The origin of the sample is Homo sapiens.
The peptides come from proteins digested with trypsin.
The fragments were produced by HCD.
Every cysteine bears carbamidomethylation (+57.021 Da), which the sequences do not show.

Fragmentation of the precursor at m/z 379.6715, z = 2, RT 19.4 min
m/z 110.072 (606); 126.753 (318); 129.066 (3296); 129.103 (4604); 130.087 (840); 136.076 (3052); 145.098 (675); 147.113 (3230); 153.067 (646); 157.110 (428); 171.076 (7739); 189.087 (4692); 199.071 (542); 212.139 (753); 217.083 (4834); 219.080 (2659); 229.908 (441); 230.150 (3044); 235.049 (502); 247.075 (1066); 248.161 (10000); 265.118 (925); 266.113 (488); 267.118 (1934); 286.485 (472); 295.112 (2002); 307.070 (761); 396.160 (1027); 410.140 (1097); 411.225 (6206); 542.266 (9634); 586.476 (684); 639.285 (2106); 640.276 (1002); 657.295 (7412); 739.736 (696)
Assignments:
| m/z | ion |
|---|---|
| 147.113 | y(1)+ +K |
| 248.161 | y(2)+ +T |
| 411.225 | y(3)+ +Y |
| 542.266 | y(4)+ +M |
| 657.295 | y(5)+ +D |
| 217.083 | b(2)+ +TD |
| 129.103 | y(1)-H2O+ |
| 130.087 | y(1)-NH3+ |
| 230.150 | y(2)-H2O+ |
| 639.285 | y(5)-H2O+ |
| 199.071 | b(2)-H2O+ |
| 189.087 | a(2)+ |
| 219.080 | DM-CO internal |
| 247.075 | DM internal |
| 265.118 | YT internal |
| 267.118 | MY-CO internal |
| 295.112 | MY internal |
| 396.160 | MYT internal |
| 410.140 | DMY internal |
| 136.076 | Y immonium |
Proposed sequence: TDMYTK, probability 90%
Explained intensity: 78% | Protein's organism: Homo sapiens | Neutral mass: 757.328 Da | Stretches of unproven order: none